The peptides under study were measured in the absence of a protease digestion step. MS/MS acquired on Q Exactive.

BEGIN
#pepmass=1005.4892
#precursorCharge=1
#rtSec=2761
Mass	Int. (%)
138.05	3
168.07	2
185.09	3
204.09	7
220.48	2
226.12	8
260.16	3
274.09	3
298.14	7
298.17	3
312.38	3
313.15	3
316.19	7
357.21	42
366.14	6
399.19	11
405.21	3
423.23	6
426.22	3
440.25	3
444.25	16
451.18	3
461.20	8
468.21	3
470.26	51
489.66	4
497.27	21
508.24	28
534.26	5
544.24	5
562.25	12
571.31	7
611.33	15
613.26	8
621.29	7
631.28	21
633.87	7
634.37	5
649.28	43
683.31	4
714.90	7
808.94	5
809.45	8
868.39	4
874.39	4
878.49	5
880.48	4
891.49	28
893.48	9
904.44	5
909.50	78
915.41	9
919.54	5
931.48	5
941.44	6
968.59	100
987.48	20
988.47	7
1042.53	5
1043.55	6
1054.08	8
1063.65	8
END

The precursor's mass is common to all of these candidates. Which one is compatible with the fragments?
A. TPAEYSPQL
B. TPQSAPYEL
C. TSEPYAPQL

Candidate A, TPAEYSPQL. Matched ions (b and y): 8 for A, 2 for B and 5 for C.

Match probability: 99%
Fragment annotation:
260.16,y2
357.21,y3
444.25,y4
904.44,y8
399.19,b4
562.25,b5
649.28,b6
874.39,b8
544.24,b5-18
631.28,b6-18
534.26,a5
621.29,a6
987.48,p-18
298.14,PAE internal
313.15,SPQ internal
451.18,AEYS internal
461.20,PAEY internal